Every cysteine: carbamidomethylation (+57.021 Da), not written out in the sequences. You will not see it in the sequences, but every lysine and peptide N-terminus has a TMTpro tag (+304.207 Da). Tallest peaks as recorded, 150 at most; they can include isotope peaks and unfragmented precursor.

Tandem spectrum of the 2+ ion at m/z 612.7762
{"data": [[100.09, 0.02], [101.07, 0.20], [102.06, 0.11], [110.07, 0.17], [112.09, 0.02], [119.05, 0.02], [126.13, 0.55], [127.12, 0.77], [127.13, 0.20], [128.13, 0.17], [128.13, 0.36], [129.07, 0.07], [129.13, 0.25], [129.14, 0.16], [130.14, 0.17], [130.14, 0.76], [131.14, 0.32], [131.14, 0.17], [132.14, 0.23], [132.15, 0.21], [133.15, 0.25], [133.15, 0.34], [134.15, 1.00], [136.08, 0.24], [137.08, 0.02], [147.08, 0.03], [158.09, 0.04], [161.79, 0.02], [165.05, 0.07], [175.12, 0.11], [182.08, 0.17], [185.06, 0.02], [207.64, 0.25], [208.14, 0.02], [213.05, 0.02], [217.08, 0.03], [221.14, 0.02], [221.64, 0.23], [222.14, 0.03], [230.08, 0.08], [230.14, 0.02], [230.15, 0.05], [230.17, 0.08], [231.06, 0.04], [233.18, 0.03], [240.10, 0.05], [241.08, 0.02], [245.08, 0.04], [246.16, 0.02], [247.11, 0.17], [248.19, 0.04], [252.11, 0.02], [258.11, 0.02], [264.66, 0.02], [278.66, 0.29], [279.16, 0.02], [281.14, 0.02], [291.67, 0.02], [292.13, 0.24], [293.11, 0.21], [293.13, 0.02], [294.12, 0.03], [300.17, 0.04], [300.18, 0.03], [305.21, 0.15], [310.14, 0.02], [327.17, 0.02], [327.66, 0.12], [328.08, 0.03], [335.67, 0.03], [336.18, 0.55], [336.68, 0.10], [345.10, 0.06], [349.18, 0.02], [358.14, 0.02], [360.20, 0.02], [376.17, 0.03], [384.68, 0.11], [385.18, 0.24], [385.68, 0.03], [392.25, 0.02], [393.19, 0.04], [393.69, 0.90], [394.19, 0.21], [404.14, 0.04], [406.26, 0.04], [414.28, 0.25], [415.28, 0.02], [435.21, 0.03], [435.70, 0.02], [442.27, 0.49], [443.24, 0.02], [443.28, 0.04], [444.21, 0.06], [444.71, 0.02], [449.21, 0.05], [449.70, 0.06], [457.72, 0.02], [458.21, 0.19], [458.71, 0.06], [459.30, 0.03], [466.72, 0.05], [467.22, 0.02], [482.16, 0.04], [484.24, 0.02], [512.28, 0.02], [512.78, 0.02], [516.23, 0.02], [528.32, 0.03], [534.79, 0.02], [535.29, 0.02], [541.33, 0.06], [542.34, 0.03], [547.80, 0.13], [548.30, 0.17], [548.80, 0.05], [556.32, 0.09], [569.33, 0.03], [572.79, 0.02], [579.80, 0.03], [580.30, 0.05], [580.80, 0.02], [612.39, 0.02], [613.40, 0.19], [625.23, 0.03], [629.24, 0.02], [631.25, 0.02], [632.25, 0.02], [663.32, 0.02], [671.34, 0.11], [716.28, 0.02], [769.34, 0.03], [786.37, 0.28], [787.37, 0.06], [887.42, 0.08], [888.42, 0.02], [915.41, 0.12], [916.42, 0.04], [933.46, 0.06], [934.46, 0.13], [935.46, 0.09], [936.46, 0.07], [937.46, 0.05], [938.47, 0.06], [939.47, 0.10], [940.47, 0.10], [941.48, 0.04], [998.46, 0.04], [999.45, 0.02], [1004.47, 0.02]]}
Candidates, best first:
1. HNDDEQY: 0.95
Elemental formula: C45[13C]7H74N12[15N]2O20; Monoisotopic mass: 1223.5379 Da; Bond coverage: 6 of 6; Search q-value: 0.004; Termini: one end was not made by the enzyme
Explained peaks: 182.08 y1, 310.14 y2, 442.27 b1, 556.32 b2, 671.34 b3, 786.37 b4, 393.69 b4 2+, 915.41 b5, 458.21 b5 2+, 292.13 y2-H2O, 293.11 y2-NH3, 769.34 b4-NH3, 384.68 b4-H2O 2+, 385.18 b4-NH3 2+, 449.21 b5-H2O 2+, 449.70 b5-NH3 2+, 414.28 a1, 528.32 a2, 887.42 a5, 217.08 internal-DE-CO, 230.08 internal-ND, 231.06 internal-DD, 240.10 internal-EQ-H2O, 245.08 internal-DE, 258.11 internal-EQ, 345.10 internal-NDD, 101.07 imm. Q, 102.06 imm. E, 110.07 imm. H, 136.08 imm. Y, 305.21 intact tag, 126.13 reporter, 127.12 reporter, 127.13 reporter, 128.13 reporter, 128.13 reporter, 129.13 reporter, 129.14 reporter, 130.14 reporter, 130.14 reporter, 131.14 reporter, 131.14 reporter, 132.14 reporter, 132.15 reporter, 133.15 reporter, 133.15 reporter, 134.15 reporter, 137.08 imm. Y isotope, 293.13 y2-H2O isotope, 294.12 y2-NH3 isotope, 385.68 b4-NH3 2+ isotope, 394.19 b4 2+ isotope, 415.28 a1 isotope, 443.28 b1 isotope, 458.71 b5 2+ isotope, 787.37 b4 isotope, 888.42 a5 isotope, 916.42 b5 isotope

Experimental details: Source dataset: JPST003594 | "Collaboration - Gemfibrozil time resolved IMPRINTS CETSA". Species sampled: Homo sapiens. Sample conditions: strain: PC3; fraction: 12. Cleavage enzyme: trypsin. The mass spectrometer used was Q Exactive, with HCD as the fragmentation method.